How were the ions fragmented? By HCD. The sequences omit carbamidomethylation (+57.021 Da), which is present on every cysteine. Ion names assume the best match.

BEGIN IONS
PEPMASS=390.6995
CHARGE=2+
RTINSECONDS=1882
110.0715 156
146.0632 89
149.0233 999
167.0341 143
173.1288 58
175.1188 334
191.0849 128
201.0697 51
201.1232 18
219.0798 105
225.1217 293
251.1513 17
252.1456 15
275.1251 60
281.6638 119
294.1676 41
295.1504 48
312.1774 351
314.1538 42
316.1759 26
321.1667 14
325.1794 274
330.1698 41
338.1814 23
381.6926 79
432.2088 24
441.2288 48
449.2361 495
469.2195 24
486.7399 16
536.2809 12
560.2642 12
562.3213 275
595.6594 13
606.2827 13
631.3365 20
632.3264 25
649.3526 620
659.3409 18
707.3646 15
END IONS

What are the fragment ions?
175.1188 (y1 +R); 312.1774 (y2 +H); 449.2361 (y3 +H); 562.3213 (y4 +L); 281.6638 (y4²⁺); 649.3526 (y5 +S); 325.1794 (y5²⁺); 219.0798 (b2 +MS); 469.2195 (b4 +LH); 606.2827 (b5 +H); 294.1676 (y2-H2O); 295.1504 (y2-NH3); 432.2088 (y3-NH3); 631.3365 (y5-H2O); 632.3264 (y5-NH3); 316.1759 (y5-H2O²⁺); 201.0697 (b2-H2O); 314.1538 (b3-H2O); 191.0849 (a2); 441.2288 (a4); 381.6926 (p-H2O²⁺); 173.1288 (SL-CO internal); 201.1232 (SL internal); 251.1513 (LH internal); 275.1251 (HH internal); 338.1814 (SLH internal); 110.0715 (imm H)

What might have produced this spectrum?
MSLHHR - 0.99